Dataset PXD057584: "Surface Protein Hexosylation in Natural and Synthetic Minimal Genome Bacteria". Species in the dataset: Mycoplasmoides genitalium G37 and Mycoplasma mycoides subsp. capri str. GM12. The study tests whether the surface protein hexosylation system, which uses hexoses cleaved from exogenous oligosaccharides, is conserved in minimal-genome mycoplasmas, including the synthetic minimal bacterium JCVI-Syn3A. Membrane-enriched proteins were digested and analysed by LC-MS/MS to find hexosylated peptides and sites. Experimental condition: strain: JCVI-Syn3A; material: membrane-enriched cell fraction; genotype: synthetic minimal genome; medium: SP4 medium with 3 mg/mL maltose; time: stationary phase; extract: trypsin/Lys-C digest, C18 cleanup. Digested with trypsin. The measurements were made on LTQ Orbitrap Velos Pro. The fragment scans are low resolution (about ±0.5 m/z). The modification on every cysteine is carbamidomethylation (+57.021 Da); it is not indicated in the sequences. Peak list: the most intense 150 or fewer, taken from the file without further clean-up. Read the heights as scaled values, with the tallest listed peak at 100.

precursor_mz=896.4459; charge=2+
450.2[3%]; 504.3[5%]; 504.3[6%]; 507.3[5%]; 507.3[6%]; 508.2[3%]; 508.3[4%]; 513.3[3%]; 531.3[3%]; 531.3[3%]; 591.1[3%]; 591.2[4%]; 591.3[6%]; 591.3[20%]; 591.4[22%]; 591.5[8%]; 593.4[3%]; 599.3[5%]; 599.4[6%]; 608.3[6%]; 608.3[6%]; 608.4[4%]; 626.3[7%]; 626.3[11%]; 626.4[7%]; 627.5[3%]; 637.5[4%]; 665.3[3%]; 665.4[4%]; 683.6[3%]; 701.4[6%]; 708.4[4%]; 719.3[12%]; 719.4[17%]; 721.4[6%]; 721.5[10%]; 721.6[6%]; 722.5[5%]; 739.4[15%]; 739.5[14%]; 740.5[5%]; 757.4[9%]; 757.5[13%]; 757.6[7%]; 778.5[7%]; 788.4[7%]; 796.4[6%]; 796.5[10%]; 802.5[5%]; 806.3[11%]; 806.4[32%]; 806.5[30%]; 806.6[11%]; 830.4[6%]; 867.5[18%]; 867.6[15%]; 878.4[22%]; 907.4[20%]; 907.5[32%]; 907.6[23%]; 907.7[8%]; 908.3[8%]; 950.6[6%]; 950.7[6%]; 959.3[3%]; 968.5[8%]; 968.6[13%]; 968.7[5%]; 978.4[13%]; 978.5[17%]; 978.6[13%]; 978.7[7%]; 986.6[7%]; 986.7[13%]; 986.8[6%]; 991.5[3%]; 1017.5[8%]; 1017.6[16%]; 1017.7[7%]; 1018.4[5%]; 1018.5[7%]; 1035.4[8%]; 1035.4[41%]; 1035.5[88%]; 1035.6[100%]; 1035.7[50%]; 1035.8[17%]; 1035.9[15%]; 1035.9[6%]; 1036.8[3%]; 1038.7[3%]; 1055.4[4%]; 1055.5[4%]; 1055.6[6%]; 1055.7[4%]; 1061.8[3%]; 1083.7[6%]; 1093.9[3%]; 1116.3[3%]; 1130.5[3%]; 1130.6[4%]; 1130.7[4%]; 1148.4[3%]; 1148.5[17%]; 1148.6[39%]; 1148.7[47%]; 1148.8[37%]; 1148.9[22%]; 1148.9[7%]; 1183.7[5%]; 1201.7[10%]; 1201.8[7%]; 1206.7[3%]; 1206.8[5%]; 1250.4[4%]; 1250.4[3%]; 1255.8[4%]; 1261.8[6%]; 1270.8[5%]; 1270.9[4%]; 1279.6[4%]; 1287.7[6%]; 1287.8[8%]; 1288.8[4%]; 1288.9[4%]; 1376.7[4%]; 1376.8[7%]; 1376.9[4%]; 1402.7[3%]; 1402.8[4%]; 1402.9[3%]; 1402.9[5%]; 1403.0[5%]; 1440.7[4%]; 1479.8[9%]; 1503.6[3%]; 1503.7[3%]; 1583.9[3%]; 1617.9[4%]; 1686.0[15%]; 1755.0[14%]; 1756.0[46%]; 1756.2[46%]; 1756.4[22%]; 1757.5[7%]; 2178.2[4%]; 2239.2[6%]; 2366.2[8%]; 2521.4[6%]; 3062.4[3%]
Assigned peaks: 1035.6 = y10, 1148.7 = y11, 907.5 = y8, 806.4 = y7, 591.4 = y5, 867.5 = b9-H2O, 978.5 = y9, 719.4 = y6, 1017.6 = y10-H2O, 739.4 = b7-H2O, 986.7 = b10, 757.5 = b7, 968.6 = b10-H2O, 626.3 = b6-H2O, 1201.7 = b12, 796.5 = b8-H2O, 1376.8 = y13, 788.4 = y7-H2O, 701.4 = y6-H2O, 1261.8 = y12, 504.3 = y4, 1055.6 = b11-H2O, 1183.7 = b12-H2O, 1402.9 = b14, 802.5 = y15++, 1270.8 = b13-H2O, 1130.6 = y11-H2O, 1617.9 = b16, 513.3 = b5-H2O, 531.3 = b5, 1503.7 = b15
Ranked matches: {"STINDILGATSQSNTNR": "99%"}
Modifications: none; Molecular formula: C71H122N24O30; Matched intensity: 29%; From protein: FtsX-like permease family protein (TS59_0506, A0AAE2EHA9)